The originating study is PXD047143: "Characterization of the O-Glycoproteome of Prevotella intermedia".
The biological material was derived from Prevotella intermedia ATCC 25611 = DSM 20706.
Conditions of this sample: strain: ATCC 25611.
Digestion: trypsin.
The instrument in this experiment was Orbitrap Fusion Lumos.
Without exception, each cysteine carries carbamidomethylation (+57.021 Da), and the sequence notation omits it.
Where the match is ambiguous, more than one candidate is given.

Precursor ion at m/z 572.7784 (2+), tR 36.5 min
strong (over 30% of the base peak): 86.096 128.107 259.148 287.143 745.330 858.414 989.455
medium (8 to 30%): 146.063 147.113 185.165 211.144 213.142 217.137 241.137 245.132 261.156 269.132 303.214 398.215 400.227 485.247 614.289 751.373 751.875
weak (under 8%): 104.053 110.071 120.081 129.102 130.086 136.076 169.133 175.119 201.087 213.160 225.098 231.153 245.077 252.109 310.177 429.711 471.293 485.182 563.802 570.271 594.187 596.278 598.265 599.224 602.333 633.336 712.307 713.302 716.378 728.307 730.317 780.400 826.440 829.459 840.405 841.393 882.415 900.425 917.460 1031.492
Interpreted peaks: 86.096 -> Imm-L/I, 104.053 -> Imm-M, 110.071 -> Imm-H, 128.107 -> a1, 129.102 -> y1-H2O, 130.086 -> y1-NH3, 147.113 -> y1, 217.137 -> int(ML-CO), 225.098 -> int(SH), 245.132 -> int(ML), 252.109 -> int(HN), 259.148 -> a2, 261.156 -> y2, 269.132 -> b2-H2O, 287.143 -> b2, 398.215 -> y3, 400.227 -> b3, 429.711 -> y7^2+, 485.182 -> int(MESH), 485.247 -> y4, 596.278 -> y5-H2O, 614.289 -> y5, 728.307 -> y6-NH3, 745.330 -> y6, 840.405 -> y7-H2O, 841.393 -> y7-NH3, 858.414 -> y7, 989.455 -> y8
Sequence: [Acetyl]-IMLMESHNK
Certainty: 80%
Observed mass: 1143.542 Da